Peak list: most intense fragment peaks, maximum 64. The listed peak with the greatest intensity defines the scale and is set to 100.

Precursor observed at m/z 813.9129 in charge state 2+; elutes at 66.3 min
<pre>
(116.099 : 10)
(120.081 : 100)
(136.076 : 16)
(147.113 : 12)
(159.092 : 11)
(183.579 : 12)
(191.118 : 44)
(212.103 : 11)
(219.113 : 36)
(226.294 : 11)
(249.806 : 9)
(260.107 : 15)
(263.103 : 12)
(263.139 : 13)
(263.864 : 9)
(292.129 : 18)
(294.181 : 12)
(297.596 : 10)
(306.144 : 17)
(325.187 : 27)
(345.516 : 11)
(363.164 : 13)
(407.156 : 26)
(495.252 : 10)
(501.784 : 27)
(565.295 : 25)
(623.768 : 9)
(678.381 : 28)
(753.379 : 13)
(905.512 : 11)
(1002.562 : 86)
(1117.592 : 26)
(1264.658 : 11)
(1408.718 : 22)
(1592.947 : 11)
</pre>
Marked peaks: 147.113 = y1 +K | 294.181 = y2 +F | 565.295 = y5 +AEA | 678.381 = y6 +I | 905.512 = y8 +NI | 1002.562 = y9 +P | 501.784 = y9++ | 1117.592 = y10 +D | 1264.658 = y11 +F | 1408.718 = y13 +SG | 219.113 = b2 +AF | 306.144 = b3 +S | 363.164 = b4 +G | 191.118 = a2 | 212.103 = internal PN | 263.103 = internal FD | 292.129 = internal FSG | 325.187 = internal PNI | 407.156 = internal SGFD | 120.081 = Imm-F
Hits: {"AFSGFDPNIIAEAFK": "almost certain, 99%"}
Modifications: none
Explained intensity: 77%
Bonds covered: 10 of 14
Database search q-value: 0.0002
Order not fixed by the main ion series: A1-F2, N8-I9, A11-A13

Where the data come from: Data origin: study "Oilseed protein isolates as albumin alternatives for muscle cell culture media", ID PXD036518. Protease used: trypsin. Fragmentation was carried out by HCD, with Orbitrap Exploris 480 as the instrument.